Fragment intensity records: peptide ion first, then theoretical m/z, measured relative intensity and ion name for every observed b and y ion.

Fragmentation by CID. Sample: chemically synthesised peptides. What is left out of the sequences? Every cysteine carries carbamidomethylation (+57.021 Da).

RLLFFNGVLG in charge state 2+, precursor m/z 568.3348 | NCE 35
189.123	14	y2
383.277	2	b3
424.742	1	b7^2
459.256	2	y5
474.277	29	b8^2
530.345	3	b4
530.819	100	b9^2
606.325	2	y6
677.413	2	b5
753.393	1	y7
791.456	2	b6
848.478	2	b7
947.546	53	b8

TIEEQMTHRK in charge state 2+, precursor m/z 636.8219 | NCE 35
215.139	8	b2
303.214	23	y2
440.273	15	y3
465.235	31	y7^2
473.224	15	b4
529.756	92	y8^2
541.320	38	y4
563.769	69	b9^2
586.298	23	y9^2
601.283	100	b5
672.361	31	y5
732.323	15	b6
800.420	38	y6
833.371	8	b7
929.462	31	y7
970.430	15	b8
1058.505	38	y8
1126.531	23	b9

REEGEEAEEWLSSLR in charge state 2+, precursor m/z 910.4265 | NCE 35
286.151	8	b2
288.203	3	y2
375.235	4	y3
415.194	27	b3
445.740	8	y7^2
462.267	9	y4
472.215	6	b4
530.215	2	b9^2
575.351	8	y5
601.258	37	b5
623.255	7	b10^2
679.797	4	b11^2
703.333	4	y12^2
723.313	2	b12^2
730.300	57	b6
761.430	94	y6
766.829	1	b13^2
767.855	1	y13^2
801.337	16	b7
823.371	1	b14^2
890.473	60	y7
930.380	52	b8
1019.516	15	y8
1059.422	100	b9
1090.553	86	y9
1219.595	50	y10
1245.502	34	b10
1348.638	6	y11
1358.586	32	b11
1405.659	77	y12
1445.618	11	b12
1532.650	10	b13
1534.702	23	y13
1645.734	27	b14
1663.745	25	y14

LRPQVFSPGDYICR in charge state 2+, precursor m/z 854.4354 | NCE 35
270.192	7	b2
335.150	2	y2
448.234	1	y3
495.304	2	b4
549.291	2	b10^2
594.372	5	b5
611.297	100	y4
630.822	2	b11^2
719.843	7	y12^2
726.324	4	y5
741.441	7	b6
767.380	1	b13^2
783.345	3	y6
797.893	2	y13^2
828.473	13	b7
880.398	15	y7
967.430	11	y8
982.547	2	b9
1097.574	97	b10
1114.499	14	y9
1213.567	7	y10
1260.637	5	b11
1373.721	5	b12
1438.678	35	y12
1533.752	5	b13

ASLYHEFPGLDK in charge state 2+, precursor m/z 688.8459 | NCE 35
262.140	11	y2
272.160	4	b3
375.224	3	y3
432.245	8	y4
435.224	4	b4
471.738	46	y8^2
529.298	85	y5
553.269	53	y9^2
558.280	2	b10^2
572.283	33	b5
609.811	40	y10^2
615.793	2	b11^2
653.327	24	y11^2
676.366	60	y6
701.325	31	b6
805.409	69	y7
848.394	66	b7
942.468	100	y8
945.446	5	b8
1002.468	4	b9
1105.531	26	y9
1115.552	25	b10
1218.615	3	y10
1230.579	24	b11

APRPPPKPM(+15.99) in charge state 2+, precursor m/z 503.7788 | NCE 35
166.053	9	y1
244.631	4	y4^2
260.156	2	b5^2
263.106	64	y2
308.682	3	b6^2
325.198	16	b3
372.729	3	b7^2
391.201	1	y3
419.734	10	y7^2
421.256	16	b8^2
468.260	4	y8^2
488.254	6	y4
585.307	1	y5
616.357	2	b6
682.359	21	y6
744.452	100	b7
841.504	3	b8